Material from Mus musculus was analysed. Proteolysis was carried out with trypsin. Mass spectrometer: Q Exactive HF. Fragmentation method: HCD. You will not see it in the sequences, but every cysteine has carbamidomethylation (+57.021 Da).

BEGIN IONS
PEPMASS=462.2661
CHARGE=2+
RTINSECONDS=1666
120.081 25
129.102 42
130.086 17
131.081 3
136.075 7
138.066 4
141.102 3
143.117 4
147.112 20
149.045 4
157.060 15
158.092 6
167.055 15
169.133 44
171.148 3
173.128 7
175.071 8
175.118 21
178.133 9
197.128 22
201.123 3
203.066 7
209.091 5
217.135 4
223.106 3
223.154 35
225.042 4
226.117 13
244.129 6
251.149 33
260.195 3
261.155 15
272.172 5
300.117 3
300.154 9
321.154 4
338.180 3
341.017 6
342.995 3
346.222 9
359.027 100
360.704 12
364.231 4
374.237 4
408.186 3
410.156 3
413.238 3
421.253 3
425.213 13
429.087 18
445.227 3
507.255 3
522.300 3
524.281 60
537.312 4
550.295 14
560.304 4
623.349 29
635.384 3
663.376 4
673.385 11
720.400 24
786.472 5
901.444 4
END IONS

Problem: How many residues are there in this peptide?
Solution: It has 8 residues.

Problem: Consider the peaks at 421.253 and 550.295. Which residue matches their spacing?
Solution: It works out to 129.042, which fits glutamate (E) (residue mass 129.043).

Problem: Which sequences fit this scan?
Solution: HLLGEINK
Match confidence: firm, 99%

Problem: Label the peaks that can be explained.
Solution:
y1: 147.112
y2: 261.155
y3: 374.237
y5: 560.304
y6: 673.385
y7: 786.472
b2: 251.149
b3: 364.231
b4: 421.253
b5: 550.295
b6: 663.376
y1-H2O: 129.102
y1-NH3: 130.086
y2-NH3: 244.129
b3-H2O: 346.222
a2: 223.154
a5: 522.300
a6: 635.384
internal LGE: 300.154
internal LLGE: 413.238
Another precursor seems to contribute: SDPVVSYR, charge 2, m/z 461.73; its peaks: y1 175.118, b2 203.066, b3 300.117, y2 338.180, y3 425.213, y4 524.281, y5 623.349, y6 720.400